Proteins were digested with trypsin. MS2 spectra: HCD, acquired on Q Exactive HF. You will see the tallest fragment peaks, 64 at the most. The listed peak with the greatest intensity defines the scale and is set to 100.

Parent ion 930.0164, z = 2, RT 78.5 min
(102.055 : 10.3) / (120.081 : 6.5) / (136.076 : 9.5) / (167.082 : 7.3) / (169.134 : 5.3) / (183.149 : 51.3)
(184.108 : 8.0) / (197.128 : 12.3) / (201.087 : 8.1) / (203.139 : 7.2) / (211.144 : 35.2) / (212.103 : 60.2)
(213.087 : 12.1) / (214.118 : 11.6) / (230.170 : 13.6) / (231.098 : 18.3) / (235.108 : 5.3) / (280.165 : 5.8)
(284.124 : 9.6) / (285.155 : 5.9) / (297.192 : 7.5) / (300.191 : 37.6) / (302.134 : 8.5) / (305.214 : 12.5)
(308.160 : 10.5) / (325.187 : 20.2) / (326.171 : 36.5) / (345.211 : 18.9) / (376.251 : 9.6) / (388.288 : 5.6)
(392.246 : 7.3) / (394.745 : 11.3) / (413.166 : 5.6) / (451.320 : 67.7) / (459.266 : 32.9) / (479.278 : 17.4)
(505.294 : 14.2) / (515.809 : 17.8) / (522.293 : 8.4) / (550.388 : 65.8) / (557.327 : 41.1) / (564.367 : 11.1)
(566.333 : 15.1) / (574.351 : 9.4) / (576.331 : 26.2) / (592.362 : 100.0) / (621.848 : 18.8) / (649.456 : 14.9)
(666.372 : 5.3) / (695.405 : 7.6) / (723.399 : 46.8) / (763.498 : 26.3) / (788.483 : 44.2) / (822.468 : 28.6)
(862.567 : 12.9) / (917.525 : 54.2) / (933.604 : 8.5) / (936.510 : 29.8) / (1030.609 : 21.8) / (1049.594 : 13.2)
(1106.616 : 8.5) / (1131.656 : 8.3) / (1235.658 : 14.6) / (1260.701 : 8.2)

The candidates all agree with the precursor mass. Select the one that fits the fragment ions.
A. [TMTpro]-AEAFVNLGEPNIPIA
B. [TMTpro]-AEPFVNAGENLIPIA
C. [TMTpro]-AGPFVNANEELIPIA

A
Matched b and y fragment ions: 11 for A, 4 for B and 3 for C.

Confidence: firm, 99%
Peaks accounted for:
ion	m/z
immonium E	102.06
immonium F	120.08
y2	203.14
y3	300.19
cleaved tag	305.21
b1	376.25
b2	505.29
b3	576.33
a4	695.41
b4	723.40
b5	822.47
b6	936.51
b7	1049.59
b8	1106.62
b9	1235.66
Likely interfering peptide: [TMTpro]-SSLPVELTEAETEYAVNVVK[TMTpro] (3+, m/z 929.51): y1 451.32, b2 479.28, y2 550.39, b3 592.36, y3 649.46, y4 763.50, b5 788.48, y5 862.57, b6 917.53, y6 933.60, b7 1030.61, b8 1131.66, b9 1260.70